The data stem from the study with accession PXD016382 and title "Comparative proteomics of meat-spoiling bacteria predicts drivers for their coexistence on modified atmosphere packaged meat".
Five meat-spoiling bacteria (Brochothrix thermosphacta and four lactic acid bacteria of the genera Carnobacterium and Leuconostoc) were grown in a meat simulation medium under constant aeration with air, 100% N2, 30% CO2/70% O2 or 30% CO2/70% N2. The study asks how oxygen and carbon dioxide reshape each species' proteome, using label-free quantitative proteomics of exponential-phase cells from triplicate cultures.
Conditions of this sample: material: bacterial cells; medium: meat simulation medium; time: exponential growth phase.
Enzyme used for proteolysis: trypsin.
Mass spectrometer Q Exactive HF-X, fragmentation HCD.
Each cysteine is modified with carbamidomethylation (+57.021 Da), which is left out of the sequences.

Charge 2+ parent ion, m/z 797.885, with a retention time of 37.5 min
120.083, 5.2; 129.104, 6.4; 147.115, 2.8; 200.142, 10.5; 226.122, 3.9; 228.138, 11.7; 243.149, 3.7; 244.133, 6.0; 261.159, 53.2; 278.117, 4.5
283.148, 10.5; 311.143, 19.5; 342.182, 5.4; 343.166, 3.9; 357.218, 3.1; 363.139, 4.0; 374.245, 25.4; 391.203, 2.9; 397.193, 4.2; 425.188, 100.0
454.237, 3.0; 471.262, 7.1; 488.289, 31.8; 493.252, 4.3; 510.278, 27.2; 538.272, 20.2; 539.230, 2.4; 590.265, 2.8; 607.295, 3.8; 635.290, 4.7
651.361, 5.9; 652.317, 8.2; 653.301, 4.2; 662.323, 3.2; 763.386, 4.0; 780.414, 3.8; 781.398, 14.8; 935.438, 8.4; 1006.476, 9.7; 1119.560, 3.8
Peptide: SSTAELAN(+0.98)ETCAAIR - 50%
Measured neutral mass: 1593.755 Da
Peak identities: 935.438 (y8); 1006.476 (y9); 1119.560 (y10)